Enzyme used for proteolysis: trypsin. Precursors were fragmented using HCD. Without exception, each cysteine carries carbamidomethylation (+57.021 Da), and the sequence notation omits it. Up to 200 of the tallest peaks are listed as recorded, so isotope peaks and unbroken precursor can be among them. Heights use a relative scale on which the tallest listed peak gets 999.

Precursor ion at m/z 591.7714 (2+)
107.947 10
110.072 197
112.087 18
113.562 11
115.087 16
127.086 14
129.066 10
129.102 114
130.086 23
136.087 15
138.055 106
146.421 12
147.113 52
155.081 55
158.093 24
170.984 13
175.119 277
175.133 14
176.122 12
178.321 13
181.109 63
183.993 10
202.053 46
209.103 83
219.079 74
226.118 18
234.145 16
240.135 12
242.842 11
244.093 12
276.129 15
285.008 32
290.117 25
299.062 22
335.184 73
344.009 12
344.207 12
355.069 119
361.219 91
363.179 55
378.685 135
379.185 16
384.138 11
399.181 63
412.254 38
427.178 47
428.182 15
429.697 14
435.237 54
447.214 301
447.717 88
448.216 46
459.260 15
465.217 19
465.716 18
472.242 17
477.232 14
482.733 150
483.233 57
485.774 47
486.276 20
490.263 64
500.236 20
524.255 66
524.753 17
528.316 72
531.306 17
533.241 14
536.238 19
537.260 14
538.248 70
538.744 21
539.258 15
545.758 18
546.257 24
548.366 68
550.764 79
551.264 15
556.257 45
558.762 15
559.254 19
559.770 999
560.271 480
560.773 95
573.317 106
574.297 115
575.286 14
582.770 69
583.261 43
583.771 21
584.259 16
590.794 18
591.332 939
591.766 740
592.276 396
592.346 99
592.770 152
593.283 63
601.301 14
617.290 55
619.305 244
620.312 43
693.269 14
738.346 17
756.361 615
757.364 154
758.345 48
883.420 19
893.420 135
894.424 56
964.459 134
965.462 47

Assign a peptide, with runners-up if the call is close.
#1 AM[Oxidation]AHHEESVR (confidence 0.99)

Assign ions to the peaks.
110.072 -> H immonium, 112.087 -> R-17 immonium, 155.081 -> b2-64, 158.093 -> y1-17, 175.119 -> y1, 176.122 -> y1 iso1, 181.109 -> AH-28 internal, 209.103 -> AH internal, 219.079 -> b2, 226.118 -> b3-64, 290.117 -> b3, 361.219 -> y3, 363.179 -> b4-64, 378.685 -> y6^2, 379.185 -> y6^2 iso1, 399.181 -> a4, 427.178 -> b4, 428.182 -> b4 iso1, 447.214 -> y7^2, 447.717 -> y7^2 iso1, 448.216 -> y7^2 iso2, 482.733 -> y8^2, 483.233 -> y8^2 iso1, 490.263 -> y4, 500.236 -> b5-64, 559.770 -> parent-64^2, 560.271 -> parent-64^2 iso1, 560.773 -> parent-64^2 iso2, 582.770 -> parent-18^2, 583.261 -> parent-17^2, 591.766 -> parent^2, 619.305 -> y5, 620.312 -> y5 iso1, 693.269 -> b6, 738.346 -> y6-18, 756.361 -> y6, 757.364 -> y6 iso1, 893.420 -> y7, 894.424 -> y7 iso1, 964.459 -> y8, 965.462 -> y8 iso1

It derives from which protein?
Putative rhophilin-2-like protein RHPN2P1 (RHPN2P1, A8MT19), residues 331 to 340 (shared; other genes: 1).

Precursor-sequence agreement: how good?
m/z (calc) = 591.7697; error = +3.0 ppm.

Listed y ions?
y1, y3, y4, y5, y6, y7 and y8.